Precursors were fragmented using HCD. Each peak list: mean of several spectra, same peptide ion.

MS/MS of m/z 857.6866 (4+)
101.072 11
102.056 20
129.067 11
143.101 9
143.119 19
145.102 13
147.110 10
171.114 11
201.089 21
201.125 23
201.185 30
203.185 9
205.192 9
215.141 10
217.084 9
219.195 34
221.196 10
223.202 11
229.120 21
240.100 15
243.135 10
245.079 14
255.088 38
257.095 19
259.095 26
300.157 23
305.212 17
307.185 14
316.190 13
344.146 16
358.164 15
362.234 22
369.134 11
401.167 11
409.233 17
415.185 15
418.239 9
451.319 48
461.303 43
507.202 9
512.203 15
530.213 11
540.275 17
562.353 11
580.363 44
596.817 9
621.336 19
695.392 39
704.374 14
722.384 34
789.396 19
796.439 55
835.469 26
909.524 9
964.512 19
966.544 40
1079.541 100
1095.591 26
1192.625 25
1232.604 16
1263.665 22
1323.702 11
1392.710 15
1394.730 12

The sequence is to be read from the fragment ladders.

Charge 4+ and m/z 857.6866 put the neutral mass of the precursor at 3426.717 Da.

y-ion series, C-terminus onward, starting at 19.018 (water plus a proton):
y1 451.319: +432.301 = K(+304.21)
y2 580.363: +129.044 = E
y3 695.392: +115.029 = D
y4 796.439: +101.047 = T
y5 909.524: +113.085 = L/I
y6 966.544: +57.020 = G
y7 1095.591: +129.047 = E
y9 1323.702: +228.111 = a gap consistent with D + L/I, or E + V, or M + P
y10 1394.730: +71.028 = A
Difference between MH+ and the last y ion: 2032.99 = a gap, not read here

b ladder as read from the N-terminus, with a proton (1.007) as the base:
b1 362.234: +361.227 = G with the terminal +304.21
b2 461.303: +99.069 = V
b 621.336: +160.033 = a gap consistent with C + G
b 722.384: +101.048 = T
b 835.469: +113.085 = L/I
b 964.512: +129.043 = E
b 1079.541: +115.029 = D
b 1192.625: +113.084 = L/I
b 1263.665: +71.040 = A
b 1392.710: +129.045 = E

Between the cleavages of b 1392.710 and y 1394.730, by the precursor mass: 641.29 = a gap, not read here

The steps fix [+304.2054]-GV(160.033 Da)TLEDLAE(641.29 Da)A(228.111 Da)EGLTDEK[+304.2054], where a mass stands for residues that they leave open. Each L may be isoleucine.

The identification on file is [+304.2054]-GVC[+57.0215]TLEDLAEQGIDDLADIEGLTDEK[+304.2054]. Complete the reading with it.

160.033 Da is C[+57.0215], whose residues add up to 160.031.
641.29 Da is QGIDDL, whose residues add up to 641.302.
228.111 Da is DI, whose residues add up to 228.111.
The whole peptide comes to 3426.717 Da, against 3426.717 measured.

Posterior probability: 99%
Peak identities:
mz,ion
101.072,imm. Q
102.056,imm. E
143.119,GI-CO internal
171.114,GI internal
201.089,AE internal
201.125,DL-CO internal
215.141,TL internal
217.084,TD internal
229.120,DL internal
243.135,LE internal
245.079,ED internal
300.157,DLA internal
305.212,cleaved tag
344.146,IDD internal
358.164,LED internal
362.234,b1
401.167,GIDD internal
415.185,DDLA internal
451.319,y1
461.303,b2
562.353,y2-H2O
580.363,y2
621.336,b3
695.392,y3
704.374,b4-H2O
722.384,b4
796.439,y4
835.469,b5
909.524,y5
964.512,b6
966.544,y6
1079.541,b7
1095.591,y7
1192.625,b8
1263.665,b9
1323.702,y9
1392.710,b10
1394.730,y10